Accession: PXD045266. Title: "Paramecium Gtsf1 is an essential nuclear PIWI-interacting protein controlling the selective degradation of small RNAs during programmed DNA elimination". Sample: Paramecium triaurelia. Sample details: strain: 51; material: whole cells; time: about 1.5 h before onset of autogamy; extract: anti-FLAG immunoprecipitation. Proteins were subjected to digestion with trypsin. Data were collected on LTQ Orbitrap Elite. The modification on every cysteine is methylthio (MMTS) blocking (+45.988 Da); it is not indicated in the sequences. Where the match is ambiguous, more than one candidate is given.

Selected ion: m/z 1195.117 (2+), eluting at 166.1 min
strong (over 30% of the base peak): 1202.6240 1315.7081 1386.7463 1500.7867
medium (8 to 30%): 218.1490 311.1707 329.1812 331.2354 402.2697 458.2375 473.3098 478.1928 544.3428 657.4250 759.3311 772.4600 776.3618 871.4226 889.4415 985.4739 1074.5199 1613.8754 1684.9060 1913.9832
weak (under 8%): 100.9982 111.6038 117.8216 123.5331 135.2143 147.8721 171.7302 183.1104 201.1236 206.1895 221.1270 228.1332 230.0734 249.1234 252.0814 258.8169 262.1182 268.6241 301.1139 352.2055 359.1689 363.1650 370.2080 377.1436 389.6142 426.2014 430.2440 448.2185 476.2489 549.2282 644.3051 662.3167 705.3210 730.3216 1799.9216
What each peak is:
y2 218.1490
y3 331.2354
y4 402.2697
y5 473.3098
y6 544.3428
y7 657.4250
y8 772.4600
y12 1202.6240
y13 1315.7081
y14 1386.7463
y15 1500.7867
y16 1613.8754
y17 1684.9060
y18 1799.9216
y19 1913.9832
b3 228.1332
b4 329.1812
b5 476.2489
b7 705.3210
b8 776.3618
b9 889.4415
b11 1074.5199
y2-NH3 201.1236
b4-H2O 311.1707
b5-H2O 458.2375
b8-NH3 759.3311
b9-H2O 871.4226
b10-H2O 985.4739
internal TF-CO 221.1270
internal TF 249.1234
internal FN 262.1182
internal NDA 301.1139
internal TFN 363.1650
internal AINA 370.2080
internal FND 377.1436
internal TFND 478.1928
Shortlist:
1. GAVTFNDAINAIDDSLDLAAALAK: 99%
Theoretical neutral mass: 2388.2173 Da | Intensity explained: 88% | Bonds covered: 17 of 23 | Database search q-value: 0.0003 | Order not shown by the fragments: G1-V3, D13-L16, A23-K24